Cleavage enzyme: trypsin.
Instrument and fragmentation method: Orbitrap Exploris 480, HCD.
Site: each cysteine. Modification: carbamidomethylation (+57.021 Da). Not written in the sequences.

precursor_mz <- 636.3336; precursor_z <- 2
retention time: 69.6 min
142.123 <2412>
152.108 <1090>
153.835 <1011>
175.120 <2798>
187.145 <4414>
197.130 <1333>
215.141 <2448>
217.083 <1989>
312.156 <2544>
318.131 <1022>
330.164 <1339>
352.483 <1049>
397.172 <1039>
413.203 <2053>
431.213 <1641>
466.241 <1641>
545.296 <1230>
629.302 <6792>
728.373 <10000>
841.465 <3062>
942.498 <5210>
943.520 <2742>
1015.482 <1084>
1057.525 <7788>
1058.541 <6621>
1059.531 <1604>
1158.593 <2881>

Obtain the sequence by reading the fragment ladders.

The uncharged mass of the precursor at m/z 636.3336 (2+) is 1270.653 Da.

Take water plus a proton (19.018) as the start and read the y series from the C-terminus:
y1 175.120: +156.102 = R
y3 466.241: +291.121 = a gap, perhaps Q + Y
y4 629.302: +163.061 = Y
y5 728.373: +99.071 = V
y6 841.465: +113.092 = L/I
y7 942.498: +101.033 = T
y8 1057.525: +115.027 = D
The last y ion falls 214.13 short of MH+, which corresponds to a gap, perhaps L/I + T

b ions read from the N-terminal end; the starting point is a proton (1.007):
b2 215.141: +214.134 = a gap, perhaps L/I + T
b3 330.164: +115.023 = D
b4 431.213: +101.049 = T

Putting the steps together: <gap 214.134>DTLVY<gap 291.121>R. This is not a full sequence. Mass does not tell L from I, so L stands for either.

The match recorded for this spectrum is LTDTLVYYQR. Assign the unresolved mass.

214.134: LT, 214.132 by calculation
291.121: YQ, 291.122 by calculation
Its calculated mass is 1270.656 Da, and the precursor gives 1270.653.

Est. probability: 99%
Assignments: 175.120 y1 | 187.145 a2 | 197.130 b2-H2O | 215.141 b2 | 217.083 TD internal | 312.156 b3-H2O | 318.131 TDT internal | 330.164 b3 | 413.203 b4-H2O | 431.213 b4 | 466.241 y3 | 629.302 y4 | 728.373 y5 | 841.465 y6 | 942.498 y7 | 1057.525 y8 | 1158.593 y9